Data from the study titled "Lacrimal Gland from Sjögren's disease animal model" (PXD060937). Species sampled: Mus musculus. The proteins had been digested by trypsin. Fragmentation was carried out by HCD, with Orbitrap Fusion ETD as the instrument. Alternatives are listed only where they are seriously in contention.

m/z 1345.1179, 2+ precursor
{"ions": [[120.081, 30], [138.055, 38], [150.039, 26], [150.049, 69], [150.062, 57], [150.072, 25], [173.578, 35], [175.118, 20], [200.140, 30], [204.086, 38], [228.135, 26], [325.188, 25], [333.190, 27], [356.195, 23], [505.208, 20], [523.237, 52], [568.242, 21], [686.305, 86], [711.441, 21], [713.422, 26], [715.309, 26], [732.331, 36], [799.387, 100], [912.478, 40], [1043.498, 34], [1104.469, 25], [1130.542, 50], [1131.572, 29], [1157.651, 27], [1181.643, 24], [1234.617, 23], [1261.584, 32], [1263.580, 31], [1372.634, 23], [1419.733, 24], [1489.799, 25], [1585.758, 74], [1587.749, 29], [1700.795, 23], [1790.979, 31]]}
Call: NLQDNFQEDPVQMSMIIYNC(+45.99)LK
Conf.: very likely
Competing matches: -
Chemical formula: C115H181N29O37S4 | Monoisotopic mass: 2688.2056 Da | Mass error: +5.8 ppm | Bonds covered: 12 of 21 | Protein match: Signal transducer and activator of transcription 1 (Stat1, P42225) | Species: Mus musculus | Measured neutral mass: 2688.221 Da
Assignments: 120.081 Imm-F | 200.140 a_2 | 228.135 b_2 | 325.188 int(PVQ) | 356.195 b_3 | 505.208 int(QDNF) | 523.237 y_4 | 568.242 b_5-NH3 | 686.305 y_5 | 715.309 b_6-NH3 | 732.331 b_6 | 799.387 y_6 | 912.478 y_7 | 1043.498 y_8 | 1104.469 b_9 | 1130.542 y_9 | 1261.584 y_10 | 1372.634 y_11-NH3 | 1585.758 y_13 | 1700.795 y_14